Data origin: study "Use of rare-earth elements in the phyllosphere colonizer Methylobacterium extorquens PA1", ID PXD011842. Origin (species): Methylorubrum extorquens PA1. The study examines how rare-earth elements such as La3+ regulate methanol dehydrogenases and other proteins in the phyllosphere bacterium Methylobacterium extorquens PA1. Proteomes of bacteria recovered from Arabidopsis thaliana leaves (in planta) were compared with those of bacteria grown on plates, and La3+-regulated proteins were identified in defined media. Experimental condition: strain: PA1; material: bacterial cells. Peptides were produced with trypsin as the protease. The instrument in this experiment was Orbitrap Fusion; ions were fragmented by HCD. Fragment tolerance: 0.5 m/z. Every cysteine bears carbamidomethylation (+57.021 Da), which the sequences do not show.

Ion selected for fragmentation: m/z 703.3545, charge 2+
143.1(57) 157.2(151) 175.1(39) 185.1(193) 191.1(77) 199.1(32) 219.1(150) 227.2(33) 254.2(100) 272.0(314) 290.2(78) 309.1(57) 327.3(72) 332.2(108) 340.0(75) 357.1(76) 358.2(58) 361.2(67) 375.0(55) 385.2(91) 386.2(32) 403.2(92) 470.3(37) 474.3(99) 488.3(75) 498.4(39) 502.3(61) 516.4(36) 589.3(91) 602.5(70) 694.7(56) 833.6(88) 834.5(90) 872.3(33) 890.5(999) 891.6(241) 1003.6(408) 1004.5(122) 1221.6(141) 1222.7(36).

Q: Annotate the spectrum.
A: 890.5 -> y8, 1003.6 -> y9, 272.0 -> b3, 891.6 -> y8 iso1, 185.1 -> b2, 157.2 -> a2 or y1-H2O, 1221.6 -> y11, 1004.5 -> y9 iso1, 254.2 -> b3-H2O, 474.3 -> y4, 403.2 -> b4, 589.3 -> y5, 385.2 -> b4-H2O, 833.6 -> y7, 488.3 -> a5, 602.5 -> y11-H2O²⁺, 361.2 -> y3, 502.3 -> y9²⁺, 498.4 -> b5-H2O, 175.1 -> y1, 1222.7 -> y11 iso1, 516.4 -> b5, 872.3 -> y8-H2O

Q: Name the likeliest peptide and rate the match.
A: LASMLGEDDLSVR
Posterior probability: 99%
Lower-ranked matches: nothing close